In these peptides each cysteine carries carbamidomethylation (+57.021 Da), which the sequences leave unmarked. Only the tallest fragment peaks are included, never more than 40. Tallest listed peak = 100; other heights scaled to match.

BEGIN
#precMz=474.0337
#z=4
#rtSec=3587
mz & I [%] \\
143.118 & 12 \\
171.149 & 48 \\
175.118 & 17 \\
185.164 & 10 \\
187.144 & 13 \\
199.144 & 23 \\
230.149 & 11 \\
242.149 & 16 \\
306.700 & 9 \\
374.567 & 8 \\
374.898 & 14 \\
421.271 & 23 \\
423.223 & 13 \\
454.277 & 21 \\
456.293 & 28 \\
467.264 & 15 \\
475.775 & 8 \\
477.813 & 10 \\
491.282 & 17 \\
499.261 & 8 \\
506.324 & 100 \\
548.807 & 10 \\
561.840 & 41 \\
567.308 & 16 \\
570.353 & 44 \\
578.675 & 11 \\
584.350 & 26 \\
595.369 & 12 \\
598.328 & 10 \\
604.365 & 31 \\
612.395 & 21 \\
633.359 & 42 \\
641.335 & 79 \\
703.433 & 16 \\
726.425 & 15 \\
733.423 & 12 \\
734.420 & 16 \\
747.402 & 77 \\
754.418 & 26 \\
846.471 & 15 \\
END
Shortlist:
  (carb)-VLRDNIQGITKPAIRR - very high
PTMs: carbamylation on the N-terminus
Calculated monoisotopic mass: 1892.1068 Da
Mass error: -0.6 ppm
Cleavages seen: 8 of 15
Organism: Homo sapiens
Measured neutral mass: 1892.106 Da
Stretches of unproven order: L2-N5, T10-K11, P12-R15
Labelled peaks: 175.118 [y1+], 230.149 [int(TK)], 242.149 [int(IQ)], 306.700 [y5++], 421.271 [y7++], 477.813 [y8++], 499.261 [int(LRDN)], 506.324 [y9++], 561.840 [y10-NH3++], 570.353 [y10++], 584.350 [y15+++], 595.369 [y5-NH3+], 612.395 [y5+], 641.335 [b5+], 726.425 [a6+], 754.418 [b6+]

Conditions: Sample species: Homo sapiens. Experimental condition: strain: NB4; material: cells; medium: RPMI-1640; method: label-free nanoLC-MS/MS, Q Exactive, Top10 HCD. Digestion enzyme: trypsin. Precursor fragmentation: HCD.